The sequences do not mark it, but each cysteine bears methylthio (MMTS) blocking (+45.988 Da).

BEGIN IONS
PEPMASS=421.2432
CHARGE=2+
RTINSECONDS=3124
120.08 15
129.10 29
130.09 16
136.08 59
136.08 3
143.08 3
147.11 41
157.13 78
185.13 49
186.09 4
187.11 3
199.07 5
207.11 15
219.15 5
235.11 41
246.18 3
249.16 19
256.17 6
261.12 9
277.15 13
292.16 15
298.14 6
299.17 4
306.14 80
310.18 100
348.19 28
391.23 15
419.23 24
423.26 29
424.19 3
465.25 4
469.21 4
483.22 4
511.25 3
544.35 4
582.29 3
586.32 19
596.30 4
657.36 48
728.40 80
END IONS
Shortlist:
  IAAYIYK, probability 0.70
  IAAYLYK, probability 0.30
Leucine and isoleucine cannot be told apart here.
Observed mass: 840.472 Da
Marked peaks for the first candidate: y1 (147.11), y2 (310.18), y3 (423.26), y4 (586.32), y5 (657.36), y6 (728.40), b2 (185.13), b3 (256.17), b4 (419.23), y1-H2O (129.10), y1-NH3 (130.09), y2-H2O (292.16), a2 (157.13), a4 (391.23), int. AA (143.08), int. AY-CO (207.11), int. AY (235.11), int. YI-CO (249.16), int. YI (277.15), int. AAY (306.14), int. AYI (348.19), int. AYIY (511.25), imm Y (136.08)

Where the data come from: Sample origin: Marchantia polymorpha. The digesting enzyme was trypsin. How were the spectra acquired? On Orbitrap Exploris 480, using HCD.